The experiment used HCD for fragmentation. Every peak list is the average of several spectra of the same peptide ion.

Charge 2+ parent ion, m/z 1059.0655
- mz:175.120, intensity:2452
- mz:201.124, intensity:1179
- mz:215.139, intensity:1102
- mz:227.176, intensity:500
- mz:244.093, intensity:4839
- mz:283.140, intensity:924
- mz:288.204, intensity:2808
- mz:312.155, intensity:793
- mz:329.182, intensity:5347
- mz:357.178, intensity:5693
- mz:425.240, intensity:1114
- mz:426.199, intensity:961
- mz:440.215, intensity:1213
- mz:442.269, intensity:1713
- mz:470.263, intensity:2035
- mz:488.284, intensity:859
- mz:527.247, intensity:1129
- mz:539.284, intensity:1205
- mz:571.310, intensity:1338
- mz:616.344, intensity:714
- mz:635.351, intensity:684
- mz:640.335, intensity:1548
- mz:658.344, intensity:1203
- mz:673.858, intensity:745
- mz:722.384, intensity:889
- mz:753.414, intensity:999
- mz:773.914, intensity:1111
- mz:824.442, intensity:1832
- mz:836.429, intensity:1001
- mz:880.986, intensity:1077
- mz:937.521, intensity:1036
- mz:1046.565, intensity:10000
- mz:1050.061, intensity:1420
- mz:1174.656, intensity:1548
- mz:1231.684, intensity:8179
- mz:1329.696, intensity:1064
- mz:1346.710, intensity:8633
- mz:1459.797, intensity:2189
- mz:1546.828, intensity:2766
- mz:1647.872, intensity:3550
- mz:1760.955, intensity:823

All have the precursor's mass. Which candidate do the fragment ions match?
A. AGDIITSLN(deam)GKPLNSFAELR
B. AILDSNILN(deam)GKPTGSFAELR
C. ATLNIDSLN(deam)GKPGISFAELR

A - AGDIITSLN(deam)GKPLNSFAELR. Totals of matched b and y ions: 25 for A, 5 for B and 6 for C.

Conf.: confident
Explained peaks: y1+ = 175.12 | y2+ = 288.20 | y4+ = 488.28 | y5+ = 635.35 | y6+ = 722.38 | y7+ = 836.43 | y9+ = 1046.57 | y10+ = 1174.66 | y11+ = 1231.68 | y11++ = 616.34 | y12+ = 1346.71 | y12++ = 673.86 | y13+ = 1459.80 | y14+ = 1546.83 | y14++ = 773.91 | y15+ = 1647.87 | y15++ = 824.44 | y16+ = 1760.96 | y16++ = 880.99 | y17++ = 937.52 | b3+ = 244.09 | b4+ = 357.18 | b5+ = 470.26 | b6+ = 571.31 | b7+ = 658.34 | b7-H2O+ = 640.34 | b8-H2O+ = 753.41 | a4+ = 329.18 | a5+ = 442.27 | prec-H2O++ = 1050.06 | internal SL = 201.12 | internal IT = 215.14 | internal II = 227.18